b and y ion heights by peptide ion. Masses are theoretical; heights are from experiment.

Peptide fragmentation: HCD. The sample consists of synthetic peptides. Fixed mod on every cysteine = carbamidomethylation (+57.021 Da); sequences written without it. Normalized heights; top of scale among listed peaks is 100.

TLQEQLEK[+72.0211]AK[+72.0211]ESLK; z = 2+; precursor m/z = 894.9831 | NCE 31
[147.113 63.5] y_1 / [215.139 56.5] b_2 / [260.197 50.8] y_2 / [343.198 28.1] b_3
[347.229 93.3] y_3 / [472.240 36.2] b_4 / [476.271 33.3] y_4 / [557.293 53.7] b_9++
[600.299 3.5] b_5 / [659.367 4.0] y_10++ / [676.388 47.0] y_5 / [747.425 78.8] y_6
[765.388 10.9] b_12++ / [842.425 5.0] b_7 / [947.541 77.1] y_7 / [1076.583 59.9] y_8
[1113.579 10.6] b_9 / [1189.667 100.0] y_9 / [1446.769 40.6] y_11

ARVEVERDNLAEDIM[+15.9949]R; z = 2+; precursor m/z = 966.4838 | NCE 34
[175.119 77.0] y_1 / [228.146 18.7] b_2 / [435.238 49.1] y_3 / [456.257 38.2] b_4
[550.265 16.4] y_4 / [684.367 39.1] b_6 / [749.368 100.0] b_13++ / [840.469 22.2] b_7
[955.496 43.4] b_8 / [1382.702 37.0] b_12 / [1497.729 36.9] b_13

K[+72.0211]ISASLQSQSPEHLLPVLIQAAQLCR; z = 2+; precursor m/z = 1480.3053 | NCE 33
[175.119 31.8] y_1 / [314.207 37.2] b_2 / [401.239 38.5] b_3 / [472.277 34.2] b_4
[559.309 30.0] b_5 / [1280.189 31.8] y_23++ / [1465.728 45.0] b_13 / [1578.812 100.0] b_14
[1691.896 77.1] b_15

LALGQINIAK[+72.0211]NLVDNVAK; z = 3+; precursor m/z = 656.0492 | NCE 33
[147.113 24.5] y_1 / [185.128 37.8] b_2 / [218.150 26.1] y_2 / [298.213 9.5] b_3
[317.218 12.2] y_3 / [355.234 3.5] b_4 / [431.261 26.5] y_4 / [483.293 33.9] b_5
[546.288 47.0] y_5 / [596.377 15.2] b_6 / [645.357 100.0] y_6 / [710.420 39.5] b_7
[758.441 33.8] y_7 / [823.504 21.6] b_8 / [872.484 61.1] y_8 / [894.541 16.9] b_9
[1072.600 35.7] y_9 / [1143.637 32.4] y_10 / [1208.700 4.2] b_11 / [1256.721 3.8] y_11
[1370.764 7.8] y_12